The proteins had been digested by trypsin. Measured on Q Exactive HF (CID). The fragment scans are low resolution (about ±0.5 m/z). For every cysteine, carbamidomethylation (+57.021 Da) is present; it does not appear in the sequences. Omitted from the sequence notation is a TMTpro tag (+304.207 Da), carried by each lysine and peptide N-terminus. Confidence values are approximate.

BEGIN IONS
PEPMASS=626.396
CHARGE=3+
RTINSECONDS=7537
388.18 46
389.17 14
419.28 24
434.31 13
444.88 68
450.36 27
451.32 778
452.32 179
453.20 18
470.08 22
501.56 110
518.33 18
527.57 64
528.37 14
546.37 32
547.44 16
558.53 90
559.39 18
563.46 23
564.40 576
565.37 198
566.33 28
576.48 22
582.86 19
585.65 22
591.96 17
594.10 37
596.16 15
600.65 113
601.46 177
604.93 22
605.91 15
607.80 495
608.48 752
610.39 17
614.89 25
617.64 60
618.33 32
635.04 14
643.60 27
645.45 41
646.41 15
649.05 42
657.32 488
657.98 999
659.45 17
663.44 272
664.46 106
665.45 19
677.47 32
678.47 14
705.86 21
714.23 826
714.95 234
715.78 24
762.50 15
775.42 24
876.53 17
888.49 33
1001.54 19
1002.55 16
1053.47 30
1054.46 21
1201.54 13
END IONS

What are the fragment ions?
| m/z | ion |
|---|---|
| 444.88 | b6++ |
| 451.32 | y1+ |
| 452.32 | y1+ iso1 |
| 501.56 | b7++ |
| 546.37 | y2-H2O+ |
| 558.53 | b8++ |
| 564.40 | y2+ |
| 565.37 | y2+ iso1 |
| 607.80 | b9++ |
| 645.45 | y3-H2O+ |
| 646.41 | y3-H2O+ iso1 |
| 657.32 | b10++ |
| 663.44 | y3+ |
| 664.46 | y3+ iso1 |
| 714.23 | b11++ |
| 775.42 | b5+ |
| 888.49 | b6+ |

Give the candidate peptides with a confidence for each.
EVGNALLNVVLK
Posterior probability: 99%
Close rivals: none found

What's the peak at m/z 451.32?
m/z 451.32 represents y1+, namely the last residue (K), charge 1+.